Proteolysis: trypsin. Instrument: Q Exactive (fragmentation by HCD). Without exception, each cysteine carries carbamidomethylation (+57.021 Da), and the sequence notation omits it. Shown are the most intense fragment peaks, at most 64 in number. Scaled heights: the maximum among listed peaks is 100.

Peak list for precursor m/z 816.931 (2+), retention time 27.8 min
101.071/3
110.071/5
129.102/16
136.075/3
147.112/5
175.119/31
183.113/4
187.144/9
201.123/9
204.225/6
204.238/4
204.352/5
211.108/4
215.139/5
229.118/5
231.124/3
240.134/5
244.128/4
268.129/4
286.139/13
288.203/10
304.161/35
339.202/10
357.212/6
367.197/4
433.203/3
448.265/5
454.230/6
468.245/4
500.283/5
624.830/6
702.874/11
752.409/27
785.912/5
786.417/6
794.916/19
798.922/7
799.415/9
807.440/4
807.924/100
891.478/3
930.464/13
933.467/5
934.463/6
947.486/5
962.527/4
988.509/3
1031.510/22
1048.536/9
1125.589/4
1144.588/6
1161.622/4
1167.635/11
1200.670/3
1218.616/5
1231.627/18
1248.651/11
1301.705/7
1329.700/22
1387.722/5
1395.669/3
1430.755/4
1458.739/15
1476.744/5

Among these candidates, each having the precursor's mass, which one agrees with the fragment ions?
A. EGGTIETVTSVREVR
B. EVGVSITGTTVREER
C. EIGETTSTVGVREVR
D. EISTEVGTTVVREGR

Pick B, EVGVSITGTTVREER. b and y ions that find a matching peak: 3 for A, 14 for B, 3 for C and 3 for D.

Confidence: 99%
Peak labels: 175.12 is y1, 187.14 is int(IT-CO), 201.12 is a2, 211.11 is b2-H2O, 215.14 is int(IT), 229.12 is b2, 244.13 is int(GVS), 268.13 is b3-H2O, 286.14 is b3, 304.16 is y2, 357.21 is int(GVSI), 367.20 is b4-H2O, 433.20 is y3, 454.23 is b5-H2O, 624.83 is y11++, 702.87 is y13++, 752.41 is y14++, 807.92 is precursor-H2O++, 930.46 is y8-NH3, 947.49 is y8, 1031.51 is y9-NH3, 1048.54 is y9, 1144.59 is y10-NH3, 1161.62 is y10, 1231.63 is y11-NH3, 1248.65 is y11, 1301.71 is a13, 1329.70 is b13, 1387.72 is y13-NH3, 1430.76 is a14, 1458.74 is b14